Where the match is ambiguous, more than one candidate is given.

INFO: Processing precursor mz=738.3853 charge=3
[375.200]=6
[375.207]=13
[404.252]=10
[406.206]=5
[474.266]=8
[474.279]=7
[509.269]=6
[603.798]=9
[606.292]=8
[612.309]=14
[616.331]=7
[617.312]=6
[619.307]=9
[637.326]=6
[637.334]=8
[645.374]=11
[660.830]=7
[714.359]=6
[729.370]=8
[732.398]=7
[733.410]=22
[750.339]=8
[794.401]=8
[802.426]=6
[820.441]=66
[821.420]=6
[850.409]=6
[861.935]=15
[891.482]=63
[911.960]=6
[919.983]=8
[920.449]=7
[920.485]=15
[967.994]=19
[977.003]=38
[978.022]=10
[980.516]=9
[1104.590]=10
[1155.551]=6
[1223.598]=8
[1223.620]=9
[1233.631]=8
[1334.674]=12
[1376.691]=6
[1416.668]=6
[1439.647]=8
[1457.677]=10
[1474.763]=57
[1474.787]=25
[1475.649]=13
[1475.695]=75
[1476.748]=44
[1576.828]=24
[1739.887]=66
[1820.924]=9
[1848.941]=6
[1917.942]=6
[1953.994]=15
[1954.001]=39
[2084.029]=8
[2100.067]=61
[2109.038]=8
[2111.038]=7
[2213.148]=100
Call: LFNVYNKTENVASSELKEK
Confidence: 99%
PTMs: none
Formula: C98H157N25O33
Matched intensity: 57%
Assignments: 404.252: y(3) +KEK, 733.410: y(6) +SEL, 820.441: y(7) +S, 891.482: y(8) +A, 1104.590: y(10) +NV, 1233.631: y(11) +E, 617.312: y(11)(2+), 1334.674: y(12) +T, 1576.828: y(14) +NK, 1739.887: y(15) +Y, 919.983: y(16)(2+) +V, 977.003: y(17)(2+) +N, 2100.067: y(18) +F, 375.200: b(3) +LFN, 474.266: b(4) +V, 637.334: b(5) +Y, 980.516: b(8) +NKT, 1223.598: b(10) +EN, 612.309: b(10)(2+), 802.426: y(7)-H2O, 861.935: y(15)-NH3(2+), 1820.924: y(16)-H2O, 967.994: y(17)-H2O(2+), 603.798: b(10)-NH3(2+), 1376.691: b(12)-NH3, 2213.148: prec, 406.206: internal YNK, 920.485: y(16)(2+) iso1

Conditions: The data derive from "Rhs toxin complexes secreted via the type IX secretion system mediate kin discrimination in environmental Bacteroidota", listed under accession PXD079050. Taxonomy: Chryseobacterium nematophagum. Protease used: trypsin. The mass spectrometer used for acquisition was timsTOF HT.